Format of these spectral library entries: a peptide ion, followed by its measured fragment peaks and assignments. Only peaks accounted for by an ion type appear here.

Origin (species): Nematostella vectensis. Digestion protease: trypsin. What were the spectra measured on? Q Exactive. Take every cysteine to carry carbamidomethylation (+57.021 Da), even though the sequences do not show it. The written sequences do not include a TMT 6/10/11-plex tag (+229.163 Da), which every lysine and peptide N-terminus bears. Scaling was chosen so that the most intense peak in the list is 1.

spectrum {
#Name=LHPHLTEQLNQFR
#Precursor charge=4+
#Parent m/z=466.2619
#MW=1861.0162
Peak m/z  RA        label
101.071   0.25      imm Q
102.055   0.08      imm E
110.071   0.25      imm H
112.087   0.07      imm R-17
120.080   0.13      imm F
158.092   0.18      y1-17
175.118   0.59      y1
230.169   0.26      cleaved tag
235.118   0.17      int. HP
243.108   0.07      int. NQ
305.159   0.06      y2-17
315.258   0.06      a1
322.186   0.20      y2
343.253   0.22      b1
433.217   0.10      y3-17
450.244   0.26      y3
452.316   0.15      a2
480.311   0.63      b2
547.260   0.18      y4-17
564.286   0.53      y4
660.344   0.04      y5-17
677.370   0.13      y5
686.427   1.00      a4
714.422   0.86      b4
799.510   0.17      a5
827.506   0.31      b5
910.543   0.42      b6-18
928.553   0.21      b6
1029.600  0.08      a7
1039.584  0.25      b7-18
1057.596  0.34      b7
1167.644  0.05      b8-18
1185.654  0.18      b8
}
Probability correct: 99%